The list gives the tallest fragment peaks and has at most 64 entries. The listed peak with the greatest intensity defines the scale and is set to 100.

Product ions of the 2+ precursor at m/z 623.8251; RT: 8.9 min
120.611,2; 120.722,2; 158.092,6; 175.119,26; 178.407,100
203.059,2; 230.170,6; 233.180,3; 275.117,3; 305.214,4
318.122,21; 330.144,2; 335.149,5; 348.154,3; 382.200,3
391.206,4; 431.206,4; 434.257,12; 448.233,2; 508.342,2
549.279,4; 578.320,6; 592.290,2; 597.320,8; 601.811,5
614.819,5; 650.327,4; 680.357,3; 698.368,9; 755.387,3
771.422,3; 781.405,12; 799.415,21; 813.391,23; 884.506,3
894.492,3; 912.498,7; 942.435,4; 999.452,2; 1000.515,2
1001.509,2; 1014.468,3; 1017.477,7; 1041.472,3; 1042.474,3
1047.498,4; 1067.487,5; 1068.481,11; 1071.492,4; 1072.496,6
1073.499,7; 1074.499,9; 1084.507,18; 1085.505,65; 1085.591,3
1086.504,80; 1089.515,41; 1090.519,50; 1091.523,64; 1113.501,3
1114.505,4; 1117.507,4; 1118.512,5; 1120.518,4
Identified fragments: 175.119 [y1] | 335.149 [y2] | 448.233 [y3] | 549.279 [y4] | 650.327 [y5] | 813.391 [y6] | 434.257 [b1] | 597.320 [b2] | 698.368 [b3] | 799.415 [b4] | 912.498 [b5] | 158.092 [y1-NH3] | 318.122 [y2-NH3] | 431.206 [y3-NH3] | 680.357 [b3-H2O] | 781.405 [b4-H2O] | 894.492 [b5-H2O] | 771.422 [a4] | 884.506 [a5] | 614.819 [parent-H2O++] | 305.214 [tag ion]
Leading candidate: [TMTpro]-EYTTIC[Carbamidomethyl]R [near certain]
Modified residues: a TMTpro tag on the N-terminus and carbamidomethylation on C6 | Chemical formula: C47[13C]7H88N12[15N]2O17S | Calculated mass: 1245.6348 Da | From protein: Interferon-inducible double-stranded RNA-dependent protein kinase activator A (PRKRA, O75569) | Protein positions: 158-164 | Taxon: Homo sapiens | Stretches of unproven order: none

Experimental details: Species sampled: Homo sapiens. The enzyme used for digestion was trypsin. Acquisition details: instrument Orbitrap Fusion Lumos, fragmentation HCD.